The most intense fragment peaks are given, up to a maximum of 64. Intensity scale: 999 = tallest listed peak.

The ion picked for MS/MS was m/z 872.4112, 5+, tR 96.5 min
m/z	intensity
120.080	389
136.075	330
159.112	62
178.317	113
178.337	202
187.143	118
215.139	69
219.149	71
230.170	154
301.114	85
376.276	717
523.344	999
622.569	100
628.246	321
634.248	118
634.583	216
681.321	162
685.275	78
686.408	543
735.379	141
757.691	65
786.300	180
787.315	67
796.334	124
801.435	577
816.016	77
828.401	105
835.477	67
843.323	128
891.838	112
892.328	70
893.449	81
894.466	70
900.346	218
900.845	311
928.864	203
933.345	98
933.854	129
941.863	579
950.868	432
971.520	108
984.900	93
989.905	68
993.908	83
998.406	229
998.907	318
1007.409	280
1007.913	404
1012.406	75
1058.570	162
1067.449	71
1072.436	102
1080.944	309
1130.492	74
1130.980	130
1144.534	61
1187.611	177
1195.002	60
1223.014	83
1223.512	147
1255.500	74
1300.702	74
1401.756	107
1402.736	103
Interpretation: DQGSRHDSEQDNSDNNTIFVQGLGENVTIESVADYFK[TMT6plex]
Estimated probability: 99%
Mods: a TMT 6/10/11-plex tag on K37; Molecular formula: C181[13C]4H282N51[15N]O70; Calculated mass: 4357.0210 Da; Mass error: -0.3 ppm; Explained intensity: 77%; Cleavages seen: 20 of 36; Protein's organism: Homo sapiens; Neutral mass: 4357.020 Da
Ion assignments: [(523.344, "y2"), (376.276, "y1"), (941.863, "b17-H2O^2+"), (801.435, "y4"), (686.408, "y3"), (950.868, "b17^2+"), (1007.913, "b18^2+ iso1"), (120.080, "Imm-F"), (136.075, "Imm-Y"), (628.246, "b11^2+"), (998.907, "b18-H2O^2+ iso1"), (900.845, "b16^2+ iso1"), (1080.944, "b19^2+"), (1007.409, "b18^2+"), (998.406, "b18-H2O^2+"), (900.346, "b16^2+"), (634.583, "b17^3+ iso1"), (786.300, "b14^2+"), (1187.611, "y8"), (1058.570, "y7"), (230.170, "intact tag"), (1223.512, "b22^2+ iso1"), (843.323, "b15^2+"), (796.334, "b7"), (187.143, "internal TI-CO"), (634.248, "b17^3+"), (891.838, "b16-NH3^2+"), (1401.756, "y10"), (1072.436, "b19-NH3^2+"), (301.114, "b3"), (1223.014, "b22^2+"), (685.275, "b12^2+"), (1012.406, "b9"), (1300.702, "y9"), (1255.500, "b11"), (215.139, "internal TI")]

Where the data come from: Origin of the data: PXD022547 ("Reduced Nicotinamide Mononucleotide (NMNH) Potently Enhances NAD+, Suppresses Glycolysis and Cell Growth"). Origin (species): Homo sapiens. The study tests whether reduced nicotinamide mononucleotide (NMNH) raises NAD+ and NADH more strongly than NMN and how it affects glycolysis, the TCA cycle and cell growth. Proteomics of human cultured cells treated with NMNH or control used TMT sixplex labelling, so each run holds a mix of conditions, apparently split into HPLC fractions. Sample details: material: cultured cells. Proteins were proteolysed with trypsin. Measured on Orbitrap Fusion Lumos (HCD).